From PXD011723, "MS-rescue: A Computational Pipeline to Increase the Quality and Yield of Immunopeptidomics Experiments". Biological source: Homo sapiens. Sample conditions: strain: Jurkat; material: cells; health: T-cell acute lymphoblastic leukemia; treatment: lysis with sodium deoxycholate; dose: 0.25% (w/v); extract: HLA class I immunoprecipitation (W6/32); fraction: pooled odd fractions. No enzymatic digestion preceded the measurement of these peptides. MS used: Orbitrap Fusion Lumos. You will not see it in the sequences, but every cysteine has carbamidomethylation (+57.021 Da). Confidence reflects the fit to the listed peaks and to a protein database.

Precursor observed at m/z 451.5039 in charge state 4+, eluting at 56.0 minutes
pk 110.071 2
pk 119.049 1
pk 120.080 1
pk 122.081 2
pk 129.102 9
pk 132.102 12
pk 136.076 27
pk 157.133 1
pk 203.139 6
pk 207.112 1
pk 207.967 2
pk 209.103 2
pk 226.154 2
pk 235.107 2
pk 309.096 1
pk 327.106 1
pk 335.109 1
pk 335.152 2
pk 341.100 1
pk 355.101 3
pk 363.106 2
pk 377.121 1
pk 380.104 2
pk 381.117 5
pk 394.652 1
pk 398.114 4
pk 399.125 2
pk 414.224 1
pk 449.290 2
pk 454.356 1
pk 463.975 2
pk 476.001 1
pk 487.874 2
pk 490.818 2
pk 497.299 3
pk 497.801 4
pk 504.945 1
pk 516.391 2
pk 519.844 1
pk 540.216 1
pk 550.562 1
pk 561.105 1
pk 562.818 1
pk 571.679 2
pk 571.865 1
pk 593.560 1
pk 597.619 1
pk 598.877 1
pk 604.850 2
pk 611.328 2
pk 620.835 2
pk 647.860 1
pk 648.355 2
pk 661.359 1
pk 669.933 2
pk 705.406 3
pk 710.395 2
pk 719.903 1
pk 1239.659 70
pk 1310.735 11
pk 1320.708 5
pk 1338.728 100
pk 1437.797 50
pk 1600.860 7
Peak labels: b12 = 1338.728, b11 = 1239.659, b13 = 1437.797, imm. Y = 136.076, y1 = 132.102, a12 = 1310.735, b14 = 1600.860, y2 = 203.139, b12-H2O = 1320.708, b9 2+ = 497.299, b13-H2O 2+ = 710.395, imm. H = 110.071, int(YA) = 235.107, b2 = 209.103, b11-H2O 2+ = 611.328, int(YA-CO) = 207.112, b10 2+ = 562.818, y6-H2O = 661.359
Plausible peptides:
- HAKRKTVTAMDVVYAL	very high, 99%
PTMs: none
Formula: C80H135N23O22S
Monoisotopic mass: 1801.9873 Da
Intensity explained: 77%
Cleavages seen: 8 of 15
Protein: Histone H4 (H4C1, P62805)
Protein positions: 76-91
Species: Homo sapiens
Observed mass: 1801.986 Da
Residues whose order the peaks leave open: H1-A2, K3-A9